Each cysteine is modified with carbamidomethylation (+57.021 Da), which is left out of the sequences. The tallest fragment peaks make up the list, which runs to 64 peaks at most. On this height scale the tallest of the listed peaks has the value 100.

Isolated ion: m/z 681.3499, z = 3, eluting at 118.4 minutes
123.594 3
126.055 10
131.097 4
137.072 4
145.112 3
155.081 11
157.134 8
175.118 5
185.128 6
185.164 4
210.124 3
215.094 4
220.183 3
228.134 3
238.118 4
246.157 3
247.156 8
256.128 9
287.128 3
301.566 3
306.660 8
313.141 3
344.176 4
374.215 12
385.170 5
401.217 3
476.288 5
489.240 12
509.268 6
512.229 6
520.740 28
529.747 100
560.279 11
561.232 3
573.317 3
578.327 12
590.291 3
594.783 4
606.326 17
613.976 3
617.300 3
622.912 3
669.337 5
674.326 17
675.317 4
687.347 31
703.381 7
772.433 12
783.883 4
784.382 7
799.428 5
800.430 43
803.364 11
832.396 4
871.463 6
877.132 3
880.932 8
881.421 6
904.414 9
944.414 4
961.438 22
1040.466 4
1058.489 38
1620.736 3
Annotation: 175.118 is y1 +R, 246.157 is y2 +A, 374.215 is y3 +Q, 489.240 is y4 +D, 560.279 is y5 +A, 674.326 is y6 +N, 803.364 is y7 +E, 904.414 is y8 +T, 961.438 is y9 +G, 1058.489 is y10 +P, 529.747 is y10 2+, 783.883 is y16 2+, 832.396 is y17 2+ +P, 880.932 is y18 2+ +P, 185.128 is b2 +LA, 476.288 is b5 +PPP, 871.463 is b10, 944.414 is y9-NH3, 1040.466 is y10-H2O, 520.740 is y10-H2O 2+, 157.134 is a2, 155.081 is internal PG, 228.134 is internal GGL, 238.118 is internal PGT-H2O, 256.128 is internal PGT, 385.170 is internal PGTE, 509.268 is internal PPSGGL, 784.382 is y16 2+ iso1
Candidate sequences:
1. LAPPPPPSGGLPGTENADQAR, confident, 99%
Error: +2.4 ppm
Share of listed intensity explained: 59%
Bond coverage: 15 of 20
Source protein: Uncharacterized protein (LOC112280626, A0A2K1KT03)
Precursor neutral mass: 2041.028 Da

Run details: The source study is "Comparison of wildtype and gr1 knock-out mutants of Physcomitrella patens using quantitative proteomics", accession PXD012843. The specimen is from Physcomitrium patens. Conditions of this sample: material: protonema; treatment: high light; time: 1 h; mixed genotypes: wild type background (plastid roGFP2 sensor line) and gr1 knockout. Proteolysis was carried out with trypsin. Instrument used: Q Exactive. Fragmentation used: HCD.